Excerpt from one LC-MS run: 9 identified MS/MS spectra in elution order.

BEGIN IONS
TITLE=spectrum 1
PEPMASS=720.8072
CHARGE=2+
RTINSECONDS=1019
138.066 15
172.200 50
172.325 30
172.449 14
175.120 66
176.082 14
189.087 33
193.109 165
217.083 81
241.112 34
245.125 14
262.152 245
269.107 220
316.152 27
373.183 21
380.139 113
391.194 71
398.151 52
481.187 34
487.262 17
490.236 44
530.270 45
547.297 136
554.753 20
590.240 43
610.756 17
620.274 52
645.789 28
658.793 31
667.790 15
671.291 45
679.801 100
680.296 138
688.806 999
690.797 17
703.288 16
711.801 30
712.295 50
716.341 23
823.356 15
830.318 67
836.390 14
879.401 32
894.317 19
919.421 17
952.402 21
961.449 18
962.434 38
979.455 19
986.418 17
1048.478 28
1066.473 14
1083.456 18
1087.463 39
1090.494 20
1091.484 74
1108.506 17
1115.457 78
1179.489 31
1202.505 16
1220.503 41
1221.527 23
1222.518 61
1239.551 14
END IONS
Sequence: HMEM(ox)YADRESR - firm
Modified residues: oxidation on M4
Cleavages seen: 6 of 10
Protein: Acetyl-CoA carboxylase 1 (ACACA, Q13085)
Labelled peaks: 175.12 = y1; 241.11 = a2; 245.13 = y2-NH3; 262.15 = y2; 269.11 = b2; 373.18 = y3-H2O; 380.14 = b3-H2O; 391.19 = y3; 398.15 = b3; 481.19 = b4-CH4SO; 530.27 = y4-NH3; 547.30 = y4; 688.81 = precursor-CH4SO^2; 711.80 = precursor-H2O^2; 712.30 = precursor-NH3^2; 716.34 = y6-NH3; 830.32 = b7-CH4SO; 879.40 = y7-NH3; 894.32 = b7; 986.42 = b8-CH4SO; 1108.51 = y9-CH4SO; 1115.46 = b9-CH4SO; 1239.55 = y10-CH4SO

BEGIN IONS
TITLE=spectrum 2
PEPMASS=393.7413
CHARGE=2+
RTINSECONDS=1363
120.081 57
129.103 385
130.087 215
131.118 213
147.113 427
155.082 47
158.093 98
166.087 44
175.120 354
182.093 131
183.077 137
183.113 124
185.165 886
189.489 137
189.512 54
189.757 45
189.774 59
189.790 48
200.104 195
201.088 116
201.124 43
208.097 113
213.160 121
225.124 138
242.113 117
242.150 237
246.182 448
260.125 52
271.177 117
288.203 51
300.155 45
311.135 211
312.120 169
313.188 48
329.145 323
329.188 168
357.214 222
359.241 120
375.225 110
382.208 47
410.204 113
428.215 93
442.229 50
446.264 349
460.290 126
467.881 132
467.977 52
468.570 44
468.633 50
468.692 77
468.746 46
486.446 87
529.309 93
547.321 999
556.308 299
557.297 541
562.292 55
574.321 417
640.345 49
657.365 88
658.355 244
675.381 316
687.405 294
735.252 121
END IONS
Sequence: VLQAEVK - firm
Modified residues: none
Cleavages seen: 6 of 6
Protein: Acetyl-CoA carboxylase 2 (ACACB, O00763)
Labelled peaks: 129.10 = y1-H2O; 130.09 = y1-NH3; 147.11 = y1; 185.17 = a2; 213.16 = b2; 246.18 = y2; 300.16 = int. AEV; 311.14 = int. QAE-H2O; 313.19 = int. LQA; 329.15 = int. QAE; 357.21 = y3-H2O; 375.23 = y3; 428.22 = int. QAEV; 442.23 = int. LQAE; 446.26 = y4; 556.31 = y5-H2O; 557.30 = y5-NH3; 574.32 = y5; 687.41 = y6

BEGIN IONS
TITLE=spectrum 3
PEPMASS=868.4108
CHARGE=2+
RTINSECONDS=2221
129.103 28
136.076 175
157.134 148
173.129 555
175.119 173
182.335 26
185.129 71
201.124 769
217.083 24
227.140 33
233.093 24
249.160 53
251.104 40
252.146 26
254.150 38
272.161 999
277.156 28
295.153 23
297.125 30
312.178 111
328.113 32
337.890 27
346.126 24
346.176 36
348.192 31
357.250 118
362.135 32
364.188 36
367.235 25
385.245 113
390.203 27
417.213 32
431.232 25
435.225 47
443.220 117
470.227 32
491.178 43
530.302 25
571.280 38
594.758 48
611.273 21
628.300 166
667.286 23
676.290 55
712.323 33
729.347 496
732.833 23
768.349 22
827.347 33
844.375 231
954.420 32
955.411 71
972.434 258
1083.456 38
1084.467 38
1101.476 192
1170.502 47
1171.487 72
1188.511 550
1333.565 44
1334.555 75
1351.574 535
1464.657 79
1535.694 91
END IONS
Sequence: TVAIYSEQDTGQMHR - firm
Modified residues: none
Cleavages seen: 13 of 14
Protein: Pyruvate carboxylase, mitochondrial (PC, P11498)
Labelled peaks: 136.08 = immonium Y; 157.13 = int. AI-CO; 173.13 = a2; 175.12 = y1; 185.13 = int. AI; 201.12 = b2; 217.08 = int. SE; 233.09 = int. YS-H2O; 249.16 = int. IY-CO; 251.10 = int. YS; 254.15 = b3-H2O; 272.16 = b3; 277.16 = int. IY; 295.15 = y2-NH3; 312.18 = y2; 346.18 = int. IYS-H2O; 348.19 = int. AIY; 357.25 = a4; 364.19 = int. IYS; 367.24 = b4-H2O; 385.25 = b4; 435.23 = int. AIYS; 443.22 = y3; 530.30 = b5-H2O; 571.28 = y4; 594.76 = y10^2; 611.27 = y5-NH3; 628.30 = y5; 667.29 = y11-H2O^2; 676.29 = y11^2; 712.32 = y6-NH3; 729.35 = y6; 732.83 = y12^2; 768.35 = y13^2; 827.35 = y7-NH3; 844.38 = y7; 954.42 = y8-H2O; 955.41 = y8-NH3; 972.43 = y8; 1083.46 = y9-H2O; 1084.47 = y9-H2O isotope; 1101.48 = y9; 1170.50 = y10-H2O; 1171.49 = y10-NH3; 1188.51 = y10; 1333.57 = y11-H2O; 1334.56 = y11-NH3; 1351.57 = y11; 1464.66 = y12; 1535.69 = y13

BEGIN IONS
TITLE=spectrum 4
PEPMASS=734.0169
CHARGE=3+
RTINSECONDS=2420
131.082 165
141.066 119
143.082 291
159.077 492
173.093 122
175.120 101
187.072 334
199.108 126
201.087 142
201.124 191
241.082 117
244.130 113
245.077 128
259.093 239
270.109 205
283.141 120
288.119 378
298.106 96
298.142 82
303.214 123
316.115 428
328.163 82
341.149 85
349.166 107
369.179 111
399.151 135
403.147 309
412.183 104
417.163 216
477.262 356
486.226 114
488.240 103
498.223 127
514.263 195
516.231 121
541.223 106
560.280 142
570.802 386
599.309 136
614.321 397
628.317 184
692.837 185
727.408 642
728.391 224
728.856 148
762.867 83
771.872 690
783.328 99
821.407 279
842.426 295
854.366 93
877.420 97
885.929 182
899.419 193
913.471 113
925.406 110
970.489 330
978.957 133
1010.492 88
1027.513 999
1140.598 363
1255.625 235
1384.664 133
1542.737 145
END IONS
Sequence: AATGEEVSAEDLGGADLHC[+71.0371]RK - good
Protein: Methylcrotonoyl-CoA carboxylase beta chain, mitochondrial (MCCC2, Q9HCC0)
Labelled peaks: 131.08 = int. TG-CO; 141.07 = int. TG-H2O; 143.08 = b2; 159.08 = int. TG; 173.09 = int. AT; 187.07 = int. GE; 201.09 = int. AE; 241.08 = int. EE-H2O; 244.13 = b3; 245.08 = int. ED; 259.09 = int. EE; 270.11 = int. TGE-H2O; 283.14 = b4-H2O; 288.12 = int. TGE; 298.11 = int. GEE-H2O; 303.21 = y2; 316.12 = int. GEE; 403.15 = int. SAED; 412.18 = b5-H2O; 417.16 = int. TGEE; 477.26 = y3; 514.26 = y9^2; 541.22 = b6-H2O; 570.80 = y10^2; 614.32 = y4; 628.32 = y11^2; 692.84 = y12^2; 727.41 = y5; 762.87 = y14-H2O^2; 771.87 = y14^2; 821.41 = y15^2; 842.43 = y6; 877.42 = y16-NH3^2; 885.93 = y16^2; 913.47 = y7; 970.49 = y8; 978.96 = y18^2; 1010.49 = y9-NH3; 1027.51 = y9; 1140.60 = y10; 1255.63 = y11; 1384.66 = y12; 1542.74 = y14

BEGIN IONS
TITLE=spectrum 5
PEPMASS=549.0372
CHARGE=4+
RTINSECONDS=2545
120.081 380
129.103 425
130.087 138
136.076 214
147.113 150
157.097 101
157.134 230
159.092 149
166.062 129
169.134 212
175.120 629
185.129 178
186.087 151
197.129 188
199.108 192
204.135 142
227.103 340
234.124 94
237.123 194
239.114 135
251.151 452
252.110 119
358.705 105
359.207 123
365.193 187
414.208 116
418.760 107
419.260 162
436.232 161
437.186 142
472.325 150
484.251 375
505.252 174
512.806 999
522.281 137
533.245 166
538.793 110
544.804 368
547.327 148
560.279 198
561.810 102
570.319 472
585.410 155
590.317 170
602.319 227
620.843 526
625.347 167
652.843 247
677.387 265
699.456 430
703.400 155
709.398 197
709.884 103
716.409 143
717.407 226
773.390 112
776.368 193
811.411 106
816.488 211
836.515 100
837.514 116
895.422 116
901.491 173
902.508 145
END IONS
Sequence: IHNANPELTDGQIQAM(ox)LRR - good
Modified residues: oxidation on M16
Cleavages seen: 8 of 18
Protein: Acetyl-CoA carboxylase 1 (ACACA, Q13085)
Labelled peaks: 175.12 = y1; 251.15 = b2; 365.19 = b3; 436.23 = b4; 512.81 = y9-CH4SO^2; 533.25 = b5-NH3; 544.80 = y9^2; 570.32 = y10-CH4SO^2; 602.32 = y10^2; 620.84 = y11-CH4SO^2; 652.84 = y11^2; 776.37 = b7

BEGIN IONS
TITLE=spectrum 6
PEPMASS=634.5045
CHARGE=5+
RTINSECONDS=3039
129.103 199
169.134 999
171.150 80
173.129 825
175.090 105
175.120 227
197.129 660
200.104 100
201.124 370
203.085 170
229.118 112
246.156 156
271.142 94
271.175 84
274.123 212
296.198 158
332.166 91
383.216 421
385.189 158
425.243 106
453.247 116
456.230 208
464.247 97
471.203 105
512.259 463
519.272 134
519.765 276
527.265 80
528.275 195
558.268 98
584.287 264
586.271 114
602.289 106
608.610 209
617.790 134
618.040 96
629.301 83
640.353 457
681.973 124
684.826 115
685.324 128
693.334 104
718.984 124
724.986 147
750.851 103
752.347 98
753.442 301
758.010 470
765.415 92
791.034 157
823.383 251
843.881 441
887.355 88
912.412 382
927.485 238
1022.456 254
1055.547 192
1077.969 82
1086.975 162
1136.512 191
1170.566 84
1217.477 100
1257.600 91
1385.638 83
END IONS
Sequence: SIMAAAGVPVVEGYHGEDQSDQC[+71.0371]LKEHAR - good
Protein: Methylcrotonoyl-CoA carboxylase subunit alpha, mitochondrial (MCCC1, Q96RQ3)
Labelled peaks: 169.13 = int. VP-CO; 173.13 = a2; 175.09 = int. MA-CO; 175.12 = y1; 197.13 = int. VP; 200.10 = int. AAG; 201.12 = b2; 203.09 = int. MA; 229.12 = int. VE; 246.16 = y2; 271.14 = int. AAAG; 274.12 = int. MAA; 296.20 = int. VPV; 332.17 = b3; 383.22 = y3; 385.19 = b4-H2O; 425.24 = int. PVVE; 456.23 = b5-H2O; 464.25 = y7^2; 512.26 = y4; 519.27 = y8-H2O^2; 519.77 = y8-NH3^2; 527.27 = b6-H2O; 528.28 = y8^2; 584.29 = b7-H2O; 608.61 = y15^3; 629.30 = y10^2; 640.35 = y5; 681.97 = y17^3; 684.83 = y11-NH3^2; 685.32 = y11-NH3^2 isotope; 693.33 = y11^2; 724.99 = y18^3; 750.85 = y12^2; 753.44 = y6; 758.01 = y19^3; 791.03 = y20^3; 823.38 = y21^3; 843.88 = y14^2; 912.41 = y15^2; 927.49 = y7; 1022.46 = y17^2; 1055.55 = y8; 1077.97 = y18-H2O^2; 1086.98 = y18^2; 1136.51 = y19^2; 1170.57 = y9; 1257.60 = y10

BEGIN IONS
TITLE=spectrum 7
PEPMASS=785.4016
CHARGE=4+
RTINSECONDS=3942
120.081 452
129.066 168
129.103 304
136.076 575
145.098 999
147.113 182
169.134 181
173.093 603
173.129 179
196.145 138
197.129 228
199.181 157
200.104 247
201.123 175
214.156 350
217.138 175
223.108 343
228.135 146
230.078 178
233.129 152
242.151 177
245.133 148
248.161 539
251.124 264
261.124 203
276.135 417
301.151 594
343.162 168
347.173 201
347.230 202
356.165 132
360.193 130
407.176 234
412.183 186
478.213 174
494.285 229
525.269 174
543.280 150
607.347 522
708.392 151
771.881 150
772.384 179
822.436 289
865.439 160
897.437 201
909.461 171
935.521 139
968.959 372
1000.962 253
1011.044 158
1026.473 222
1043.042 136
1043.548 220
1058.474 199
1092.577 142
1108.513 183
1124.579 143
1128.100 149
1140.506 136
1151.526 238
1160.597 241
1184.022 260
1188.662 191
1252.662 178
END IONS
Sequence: TAQIMFQAYGDKQGPLHGM(ox)LINTPYVTK - good
Modified residues: oxidation on M19
Cleavages seen: 13 of 27
Protein: Acetyl-CoA carboxylase 1 (ACACA, Q13085)
Labelled peaks: 120.08 = immonium F; 129.10 = y1-H2O; 136.08 = immonium Y; 145.10 = a2; 147.11 = y1; 173.09 = b2; 248.16 = y2; 301.15 = b3; 347.17 = int. FQA; 347.23 = y3; 360.19 = int. PYV; 407.18 = int. MFQ; 478.21 = int. MFQA; 607.35 = y5; 708.39 = y6; 822.44 = y7; 865.44 = y23^3; 935.52 = y8; 1011.04 = y19-CH4SO^2; 1043.04 = y19^2; 1043.55 = y19^2 isotope; 1092.58 = y20-CH4SO^2; 1124.58 = y20^2; 1188.66 = y11-CH4SO; 1252.66 = y11

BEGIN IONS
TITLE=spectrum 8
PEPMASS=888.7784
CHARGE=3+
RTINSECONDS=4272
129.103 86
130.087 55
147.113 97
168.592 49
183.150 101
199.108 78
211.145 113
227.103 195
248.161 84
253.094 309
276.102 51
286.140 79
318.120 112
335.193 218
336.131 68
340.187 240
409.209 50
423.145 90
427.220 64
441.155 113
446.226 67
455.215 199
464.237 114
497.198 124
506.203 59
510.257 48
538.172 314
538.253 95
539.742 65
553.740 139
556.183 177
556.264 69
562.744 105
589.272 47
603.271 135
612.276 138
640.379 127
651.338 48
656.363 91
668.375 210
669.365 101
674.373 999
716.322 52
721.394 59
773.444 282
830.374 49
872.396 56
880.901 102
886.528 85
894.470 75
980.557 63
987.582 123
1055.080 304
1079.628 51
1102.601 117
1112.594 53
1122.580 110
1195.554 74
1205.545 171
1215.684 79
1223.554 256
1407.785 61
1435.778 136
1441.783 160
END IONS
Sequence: EC[+71.0371]HDPSDRLVPELDTIVPLESTK - good
Protein: Propionyl-CoA carboxylase beta chain, mitochondrial (PCCB, P05166)
Labelled peaks: 129.10 = y1-H2O; 130.09 = y1-NH3; 147.11 = y1; 183.15 = int. PL-CO; 199.11 = int. PE-CO; 211.15 = int. PL; 227.10 = int. PE; 248.16 = y2; 253.09 = int. HD; 276.10 = a2; 318.12 = b5-H2O^2; 335.19 = y3; 340.19 = int. PEL; 423.15 = b3-H2O; 427.22 = int. PLES; 441.16 = b3; 446.23 = y4-H2O; 455.22 = int. PELD; 464.24 = y4; 497.20 = b8-H2O^2; 506.20 = b8^2; 538.17 = b4-H2O; 553.74 = b9-H2O^2; 556.18 = b4; 556.26 = int. PELDT; 562.74 = b9^2; 603.27 = b10-H2O^2; 612.28 = b10^2; 656.36 = y6-H2O; 668.38 = int. PSDRLV; 674.37 = y6; 716.32 = b12-H2O^2; 721.39 = y13^2; 773.44 = y7; 830.37 = b14-H2O^2; 880.90 = b15-H2O^2; 886.53 = y8; 987.58 = y9; 1055.08 = y19^2; 1102.60 = y10; 1112.59 = y20^2; 1195.55 = a10; 1205.55 = b10-H2O; 1215.68 = y11; 1223.55 = b10; 1441.78 = y13

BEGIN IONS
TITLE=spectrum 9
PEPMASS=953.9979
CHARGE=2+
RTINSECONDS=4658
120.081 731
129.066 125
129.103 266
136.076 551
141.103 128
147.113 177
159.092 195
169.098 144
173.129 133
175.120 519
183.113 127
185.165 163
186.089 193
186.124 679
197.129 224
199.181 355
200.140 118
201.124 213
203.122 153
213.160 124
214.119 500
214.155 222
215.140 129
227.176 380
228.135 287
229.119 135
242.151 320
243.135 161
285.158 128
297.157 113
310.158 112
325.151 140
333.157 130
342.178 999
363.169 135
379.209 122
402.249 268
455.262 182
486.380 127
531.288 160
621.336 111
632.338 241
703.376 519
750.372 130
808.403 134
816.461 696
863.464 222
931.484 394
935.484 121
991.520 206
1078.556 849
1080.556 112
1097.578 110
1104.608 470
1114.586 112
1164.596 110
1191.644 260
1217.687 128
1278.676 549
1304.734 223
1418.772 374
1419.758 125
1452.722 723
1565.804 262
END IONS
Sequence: NVQIC[+71.0371]SIFDIATELNR - good
Protein: Lipoamide acyltransferase component of branched-chain alpha-keto acid dehydrogenase complex, mitochondrial (DBT, P11182)
Labelled peaks: 120.08 = immonium F; 173.13 = int. SI-CO; 175.12 = y1; 183.11 = int. SI-H2O; 186.12 = a2; 200.14 = int. VQ-CO; 201.12 = int. SI; 214.12 = b2; 214.16 = int. QI-CO; 215.14 = int. EL-CO; 228.14 = int. VQ; 229.12 = int. DI; 242.15 = int. QI; 243.14 = int. EL; 325.15 = b3-NH3; 342.18 = b3; 402.25 = y3; 455.26 = b4; 531.29 = y4; 632.34 = y5; 703.38 = y6; 816.46 = y7; 931.48 = y8; 1078.56 = y9; 1191.64 = y10; 1278.68 = y11; 1452.72 = y12; 1565.80 = y13

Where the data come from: In terms of species, the sample is from Homo sapiens. Conditions of this sample: strain: HEK293T; material: cells; genotype: SFB tag knock-in at endogenous RIF1 N-terminus; treatment: bait: SFB-RIF1; extract: soluble fraction, tandem affinity purification. Digestion of the proteins employed trypsin. Recorded with HCD fragmentation (instrument: Q Exactive HF).